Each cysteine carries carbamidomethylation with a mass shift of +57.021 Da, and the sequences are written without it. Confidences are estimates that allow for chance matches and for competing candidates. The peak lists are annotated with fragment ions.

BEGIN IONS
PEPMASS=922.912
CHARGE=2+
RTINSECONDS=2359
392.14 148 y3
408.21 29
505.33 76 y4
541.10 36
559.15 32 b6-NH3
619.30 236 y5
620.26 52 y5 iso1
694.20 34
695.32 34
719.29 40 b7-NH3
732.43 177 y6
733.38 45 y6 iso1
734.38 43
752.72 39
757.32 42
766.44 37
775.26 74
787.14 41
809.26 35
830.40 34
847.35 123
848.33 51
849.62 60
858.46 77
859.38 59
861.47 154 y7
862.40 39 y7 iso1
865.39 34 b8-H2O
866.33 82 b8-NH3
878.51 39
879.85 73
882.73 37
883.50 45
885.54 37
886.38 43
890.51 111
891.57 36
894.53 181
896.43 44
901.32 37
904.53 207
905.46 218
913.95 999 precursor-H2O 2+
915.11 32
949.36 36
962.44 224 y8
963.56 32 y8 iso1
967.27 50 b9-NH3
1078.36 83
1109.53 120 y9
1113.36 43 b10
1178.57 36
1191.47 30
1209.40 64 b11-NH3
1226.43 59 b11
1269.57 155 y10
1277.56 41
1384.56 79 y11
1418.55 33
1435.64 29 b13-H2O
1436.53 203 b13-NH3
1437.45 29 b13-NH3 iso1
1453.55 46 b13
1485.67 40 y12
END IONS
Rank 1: QSGSTDCFTELNIMNK (confidence 0.99)
PTMs: only the fixed ones; Formula: C75H121N21O29S2; Theoretical neutral mass: 1843.8080 Da; Matched intensity: 59%; Backbone bonds with an ion: 10 of 15; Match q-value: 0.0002; Neutral mass: 1843.809 Da; Order taken from the database: Q1-S4, M14-K16

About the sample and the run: Experimental condition: run type: standard; material: synthetic tryptic peptide pool. The instrument was Orbitrap Fusion ETD, and the fragmentation method was CID. Fragment m/z values are accurate only to about 0.5. These are synthetic peptides, not a digest.